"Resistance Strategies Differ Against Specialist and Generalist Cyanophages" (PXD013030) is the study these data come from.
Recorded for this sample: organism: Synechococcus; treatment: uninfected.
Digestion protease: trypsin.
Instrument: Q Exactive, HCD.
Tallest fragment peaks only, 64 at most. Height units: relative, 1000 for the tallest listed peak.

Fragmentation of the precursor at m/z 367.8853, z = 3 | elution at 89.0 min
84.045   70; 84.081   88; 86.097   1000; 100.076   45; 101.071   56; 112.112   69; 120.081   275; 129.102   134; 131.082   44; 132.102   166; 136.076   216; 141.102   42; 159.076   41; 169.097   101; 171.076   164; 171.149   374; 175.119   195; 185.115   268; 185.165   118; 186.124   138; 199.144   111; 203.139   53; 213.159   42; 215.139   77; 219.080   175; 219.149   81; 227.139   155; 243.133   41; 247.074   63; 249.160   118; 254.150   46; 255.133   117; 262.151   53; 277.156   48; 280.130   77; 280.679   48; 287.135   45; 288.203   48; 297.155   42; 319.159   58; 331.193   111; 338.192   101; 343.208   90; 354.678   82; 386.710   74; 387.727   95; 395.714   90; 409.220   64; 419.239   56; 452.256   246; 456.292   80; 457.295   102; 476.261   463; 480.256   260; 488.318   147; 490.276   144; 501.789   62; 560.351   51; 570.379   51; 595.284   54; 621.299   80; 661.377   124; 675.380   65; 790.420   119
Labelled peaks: y1 +R (175.119) | y4 +PFG (476.261) | y5 +K[Carbamidomethyl] (661.377) | y5^2 (331.193) | y6 +E (790.420) | y6^2 (395.714) | y7^2 +I (452.256) | y8^2 +V (501.789) | b2 +VV (199.144) | y6-H2O^2 (386.710) | a2 (171.149) | internal-VI-CO (185.165) | internal-VI (213.159) | internal-IE-CO (215.139) | internal-IE (243.133) | immonium E-H2O (84.045) | immonium L/I (86.097) | immonium F (120.081)
Call: VVIEK[Carbamidomethyl]PFGR
Reliability: strong
PTMs: carbamidomethylation on K5; Molecular formula: C51H84N14O13; Theoretical neutral mass: 1100.6342 Da; Error: -0.1 ppm; Matched intensity: 45%; Backbone bonds with an ion: 6 of 8; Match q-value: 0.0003; Precursor neutral mass: 1100.634 Da